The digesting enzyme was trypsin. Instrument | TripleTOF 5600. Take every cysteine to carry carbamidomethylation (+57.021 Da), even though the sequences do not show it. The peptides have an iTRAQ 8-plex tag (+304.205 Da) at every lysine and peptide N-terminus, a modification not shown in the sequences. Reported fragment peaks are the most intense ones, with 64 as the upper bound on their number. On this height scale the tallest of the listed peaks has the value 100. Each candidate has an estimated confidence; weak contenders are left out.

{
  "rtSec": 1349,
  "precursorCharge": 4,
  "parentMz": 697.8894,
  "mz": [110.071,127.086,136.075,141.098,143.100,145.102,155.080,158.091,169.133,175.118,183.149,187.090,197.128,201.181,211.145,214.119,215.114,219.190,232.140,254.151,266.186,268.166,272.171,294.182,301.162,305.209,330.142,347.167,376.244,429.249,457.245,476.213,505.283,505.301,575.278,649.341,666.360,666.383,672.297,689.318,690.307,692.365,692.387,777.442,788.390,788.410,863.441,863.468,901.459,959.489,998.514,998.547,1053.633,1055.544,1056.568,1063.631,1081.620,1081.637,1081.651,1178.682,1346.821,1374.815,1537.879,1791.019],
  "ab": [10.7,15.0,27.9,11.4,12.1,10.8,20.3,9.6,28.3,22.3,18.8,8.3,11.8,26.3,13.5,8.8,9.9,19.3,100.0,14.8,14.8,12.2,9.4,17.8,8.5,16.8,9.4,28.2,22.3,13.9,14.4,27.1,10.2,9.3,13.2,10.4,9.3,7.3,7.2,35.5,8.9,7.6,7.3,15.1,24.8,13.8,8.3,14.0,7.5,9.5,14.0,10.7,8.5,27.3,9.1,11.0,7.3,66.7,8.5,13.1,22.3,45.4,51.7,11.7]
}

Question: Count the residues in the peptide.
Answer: 21 residues long.

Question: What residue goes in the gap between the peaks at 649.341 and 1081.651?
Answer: For a gap of 432.310, the match is lysine (K) with an iTRAQ 8-plex tag, with residue mass 432.300.

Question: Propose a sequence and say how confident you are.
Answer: AESGKPPVYPVGPLVNVEN[Deamidated]GR (very high)

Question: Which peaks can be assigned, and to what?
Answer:
ion	m/z
y1	175.118
y2	232.140
y3	347.167
y4	476.213
y5	575.278
y6	689.318
y7	788.390
y8	901.459
y9	998.514
y10	1055.544
b1	376.244
b2	505.301
b4	649.341
b5	1081.651
b6	1178.682
b8	1374.815
b9	1537.879
b12	1791.019
y1-17	158.091
y2-17	215.114
y3-17	330.142
y6-17	672.297
b5-18	1063.631
a8	1346.821
internal GP-28	127.086
internal GP	155.080
internal PV-28	169.133
internal PL-28	183.149
internal PV	197.128
internal PL	211.145
internal VN	214.119
internal PVG	254.151
internal GPL	268.166
internal PPV	294.182
internal PPVY	457.245
immonium Y	136.075
whole tag	305.209